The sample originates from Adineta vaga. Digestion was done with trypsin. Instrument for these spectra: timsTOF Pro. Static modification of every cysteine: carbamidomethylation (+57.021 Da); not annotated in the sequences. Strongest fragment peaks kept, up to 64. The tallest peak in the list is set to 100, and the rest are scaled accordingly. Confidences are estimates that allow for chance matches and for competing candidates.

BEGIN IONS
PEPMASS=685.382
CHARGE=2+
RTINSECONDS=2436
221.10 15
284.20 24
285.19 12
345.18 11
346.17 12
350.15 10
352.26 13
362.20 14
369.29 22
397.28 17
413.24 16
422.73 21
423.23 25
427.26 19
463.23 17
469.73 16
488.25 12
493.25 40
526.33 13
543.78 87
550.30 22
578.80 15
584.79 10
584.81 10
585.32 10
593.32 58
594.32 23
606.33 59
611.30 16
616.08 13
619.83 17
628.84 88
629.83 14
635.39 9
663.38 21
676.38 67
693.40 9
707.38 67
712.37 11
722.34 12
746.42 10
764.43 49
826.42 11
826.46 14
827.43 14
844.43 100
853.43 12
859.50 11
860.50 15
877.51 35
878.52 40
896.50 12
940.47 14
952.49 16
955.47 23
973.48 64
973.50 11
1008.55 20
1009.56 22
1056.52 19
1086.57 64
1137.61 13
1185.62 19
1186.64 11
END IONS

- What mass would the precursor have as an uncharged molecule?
  Computed: 1368.749 Da. Method: (m/z − 1.00728) × 2.

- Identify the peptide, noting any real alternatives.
  IAVLEHTLMQSK 99%

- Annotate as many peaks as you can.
  284.20 is b3, 345.18 is y3-NH3, 362.20 is y3, 369.29 is a4, 397.28 is b4, 413.24 is int(AVLE), 422.73 is y7²⁺, 493.25 is y4, 526.33 is b5, 543.78 is y9²⁺, 584.81 is y10-NH3²⁺, 593.32 is y10²⁺, 606.33 is y5, 619.83 is y11-H2O²⁺, 628.84 is y11²⁺, 635.39 is a6, 663.38 is b6, 676.38 is precursor-H2O²⁺, 707.38 is y6, 746.42 is b7-H2O, 764.43 is b7, 826.42 is y7-H2O, 844.43 is y7, 859.50 is b8-H2O, 877.51 is b8, 955.47 is y8-H2O, 973.48 is y8, 1008.55 is b9, 1009.56 is b9 isotope, 1086.57 is y9, 1185.62 is y10

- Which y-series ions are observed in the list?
  y3, y4, y5, y6, y7, y8, y9, y10 and y11.

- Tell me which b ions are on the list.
  b3, b4, b5, b6, b7, b8 and b9.

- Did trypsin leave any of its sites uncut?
  The peptide contains none.